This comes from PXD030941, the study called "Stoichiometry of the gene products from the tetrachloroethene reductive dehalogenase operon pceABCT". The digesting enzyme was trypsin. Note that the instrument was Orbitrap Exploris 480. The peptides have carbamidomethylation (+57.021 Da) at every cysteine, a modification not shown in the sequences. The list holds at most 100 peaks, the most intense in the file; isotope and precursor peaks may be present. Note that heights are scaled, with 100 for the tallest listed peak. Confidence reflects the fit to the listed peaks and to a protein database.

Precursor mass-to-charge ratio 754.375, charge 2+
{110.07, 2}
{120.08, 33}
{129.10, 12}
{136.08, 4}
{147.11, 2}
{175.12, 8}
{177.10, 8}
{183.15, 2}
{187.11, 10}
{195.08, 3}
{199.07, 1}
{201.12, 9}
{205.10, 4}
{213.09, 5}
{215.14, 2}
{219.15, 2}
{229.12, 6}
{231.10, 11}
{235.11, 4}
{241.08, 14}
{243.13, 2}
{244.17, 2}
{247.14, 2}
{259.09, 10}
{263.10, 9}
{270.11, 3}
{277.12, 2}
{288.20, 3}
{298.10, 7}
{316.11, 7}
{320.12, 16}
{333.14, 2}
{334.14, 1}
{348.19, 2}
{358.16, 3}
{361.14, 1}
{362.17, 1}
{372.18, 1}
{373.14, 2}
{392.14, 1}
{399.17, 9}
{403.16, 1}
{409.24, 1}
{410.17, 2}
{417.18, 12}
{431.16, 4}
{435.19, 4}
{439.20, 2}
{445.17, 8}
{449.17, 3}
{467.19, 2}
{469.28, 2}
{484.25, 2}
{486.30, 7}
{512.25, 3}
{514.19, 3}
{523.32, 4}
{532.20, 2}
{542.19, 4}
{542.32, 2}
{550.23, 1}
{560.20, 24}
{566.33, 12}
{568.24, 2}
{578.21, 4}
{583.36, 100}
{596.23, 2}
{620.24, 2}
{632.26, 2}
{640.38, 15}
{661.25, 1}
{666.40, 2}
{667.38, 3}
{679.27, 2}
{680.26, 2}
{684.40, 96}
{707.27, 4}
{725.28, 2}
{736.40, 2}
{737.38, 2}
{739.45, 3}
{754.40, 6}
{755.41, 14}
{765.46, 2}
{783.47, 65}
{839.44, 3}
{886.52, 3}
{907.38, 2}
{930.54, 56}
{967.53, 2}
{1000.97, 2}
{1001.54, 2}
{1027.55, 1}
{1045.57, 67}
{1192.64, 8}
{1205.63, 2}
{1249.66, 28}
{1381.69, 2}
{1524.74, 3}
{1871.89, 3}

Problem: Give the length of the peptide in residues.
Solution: Peptide length = 13 residues.

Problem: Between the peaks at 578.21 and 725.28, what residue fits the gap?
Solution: The gap amounts to 147.07; the matching residue is phenylalanine (F) at residue mass 147.07.

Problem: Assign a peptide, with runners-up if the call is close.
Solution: EEGFDFVTPPTIR 0.99

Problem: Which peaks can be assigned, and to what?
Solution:
  175.12 y1+
  288.20 y2+
  486.30 y4+
  583.36 y5+
  684.40 y6+
  783.47 y7+
  930.54 y8+
  1045.57 y9+
  1192.64 y10+
  1249.66 y11+
  259.09 b2+
  316.11 b3+
  578.21 b5+
  725.28 b6+
  469.28 y4-NH3+
  566.33 y5-NH3+
  666.40 y6-H2O+
  667.38 y6-NH3+
  765.46 y7-H2O+
  241.08 b2-H2O+
  298.10 b3-H2O+
  445.17 b4-H2O+
  560.20 b5-H2O+
  707.27 b6-H2O+
  907.38 b8-H2O+
  231.10 a2+
  177.10 int GF-CO
  201.12 int VT
  205.10 int GF
  215.14 int TI
  219.15 int FV-CO
  235.11 int FD-CO
  247.14 int FV
  263.10 int FD
  320.12 int GFD
  334.14 int EGF
  348.19 int FVT
  362.17 int DFV
  409.24 int PPTI
  410.17 int FDF
  449.17 int EGFD
  467.19 int GFDF
  120.08 immonium F

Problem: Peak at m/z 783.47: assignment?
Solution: That peak, m/z 783.47, is y7+: the last 7 residues (VTPPTIR), charge 1+.